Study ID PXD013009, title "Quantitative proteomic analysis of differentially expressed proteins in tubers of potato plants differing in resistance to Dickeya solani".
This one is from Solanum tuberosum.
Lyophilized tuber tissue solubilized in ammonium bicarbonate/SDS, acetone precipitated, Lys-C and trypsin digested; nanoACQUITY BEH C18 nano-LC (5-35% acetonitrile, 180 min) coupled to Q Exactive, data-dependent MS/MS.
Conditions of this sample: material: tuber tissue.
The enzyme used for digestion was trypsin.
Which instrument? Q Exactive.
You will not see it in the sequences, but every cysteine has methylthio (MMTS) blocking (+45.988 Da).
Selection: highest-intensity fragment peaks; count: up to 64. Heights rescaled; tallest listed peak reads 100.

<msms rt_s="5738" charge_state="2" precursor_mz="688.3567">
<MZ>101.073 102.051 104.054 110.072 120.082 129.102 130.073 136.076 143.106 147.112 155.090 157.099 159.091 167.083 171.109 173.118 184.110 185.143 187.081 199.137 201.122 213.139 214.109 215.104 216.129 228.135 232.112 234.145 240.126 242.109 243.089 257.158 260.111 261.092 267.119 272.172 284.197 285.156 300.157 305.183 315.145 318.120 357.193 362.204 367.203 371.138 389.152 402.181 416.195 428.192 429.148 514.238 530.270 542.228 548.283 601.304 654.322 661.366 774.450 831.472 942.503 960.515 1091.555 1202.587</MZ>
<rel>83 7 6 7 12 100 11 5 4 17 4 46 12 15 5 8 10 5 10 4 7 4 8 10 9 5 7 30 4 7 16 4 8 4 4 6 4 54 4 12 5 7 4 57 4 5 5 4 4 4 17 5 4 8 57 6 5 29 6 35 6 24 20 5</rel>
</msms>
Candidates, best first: {"GVQMEGLLWGASK": "99%"}
Modified residues: none
Formula: C61H98N16O18S
Mass error: +1.7 ppm
Intensity explained: 63%
Bonds covered: 11 of 12
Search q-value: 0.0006
Assignments:
M immonium	104.05
a2	129.10
y1	147.11
b2	157.10
W immonium	159.09
internal-VQ	228.14
y2	234.15
a3	257.16
internal-ME	261.09
internal-GLL	284.20
b3	285.16
internal-EGL	300.16
y3	305.18
internal-WGA	315.15
internal-LWG	357.19
y4	362.20
internal-QME-H2O	371.14
internal-QME	389.15
b4	416.20
y5-H2O	530.27
y5	548.28
y11-H2O++	601.30
y6	661.37
y7	774.45
y8	831.47
y9-H2O	942.50
y9	960.52
y10	1091.56
y11-NH3	1202.59